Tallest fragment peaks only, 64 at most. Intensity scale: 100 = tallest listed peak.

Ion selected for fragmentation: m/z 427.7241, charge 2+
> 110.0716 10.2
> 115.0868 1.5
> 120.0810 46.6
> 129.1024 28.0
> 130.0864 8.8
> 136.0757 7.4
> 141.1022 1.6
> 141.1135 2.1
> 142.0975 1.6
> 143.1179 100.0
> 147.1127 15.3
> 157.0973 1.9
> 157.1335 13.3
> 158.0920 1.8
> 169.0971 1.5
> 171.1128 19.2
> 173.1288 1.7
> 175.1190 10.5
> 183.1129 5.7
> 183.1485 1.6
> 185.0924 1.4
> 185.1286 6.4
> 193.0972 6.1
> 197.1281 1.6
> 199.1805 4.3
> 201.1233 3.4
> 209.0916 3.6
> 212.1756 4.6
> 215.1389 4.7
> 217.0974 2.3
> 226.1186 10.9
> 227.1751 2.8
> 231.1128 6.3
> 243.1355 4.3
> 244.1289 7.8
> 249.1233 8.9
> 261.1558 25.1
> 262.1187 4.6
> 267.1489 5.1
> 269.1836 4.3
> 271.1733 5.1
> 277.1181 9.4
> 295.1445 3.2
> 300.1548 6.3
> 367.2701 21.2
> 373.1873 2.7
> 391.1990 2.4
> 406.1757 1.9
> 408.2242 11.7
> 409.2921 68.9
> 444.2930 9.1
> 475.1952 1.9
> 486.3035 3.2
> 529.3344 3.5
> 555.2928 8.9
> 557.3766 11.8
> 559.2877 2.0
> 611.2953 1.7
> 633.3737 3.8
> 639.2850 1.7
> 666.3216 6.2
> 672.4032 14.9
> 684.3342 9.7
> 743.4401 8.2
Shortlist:
- GLEFFNK, 0.98
Calculated monoisotopic mass: 853.4334 Da; Intensity explained: 54%; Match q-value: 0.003; Protein match: SFRICE_014205 (SFRICE_014205, A0A2H1VMP9); Organism: Spodoptera frugiperda; Precursor neutral mass: 853.434 Da; Order not fixed by the main ion series: G1-L2
Annotated peaks:
- 120.0810: imm(F)
- 129.1024: y1-H2O
- 130.0864: y1-NH3
- 143.1179: a2
- 147.1127: y1
- 171.1128: b2
- 215.1389: internal-LE-CO
- 243.1355: internal-LE
- 244.1289: y2-NH3
- 249.1233: internal-EF-CO
- 261.1558: y2
- 262.1187: internal-FN
- 267.1489: internal-FF-CO
- 277.1181: internal-EF
- 295.1445: internal-FF
- 300.1548: b3
- 391.1990: y3-NH3
- 408.2242: y3
- 555.2928: y4
- 666.3216: y5-H2O
- 684.3342: y5

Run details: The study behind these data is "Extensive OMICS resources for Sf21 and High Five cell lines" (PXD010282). Organisms in this study: Spodoptera frugiperda and Trichoplusia ni. The sample: strain: Sf21; material: cells; extract: tryptic peptides, high pH reversed-phase prefractionated; method: MaxQuant Andromeda peak list, HCD FTMS. The peptides come from proteins digested with trypsin. The peak lists were processed by MaxQuant, which moves fragments of known charge to their 1+ m/z.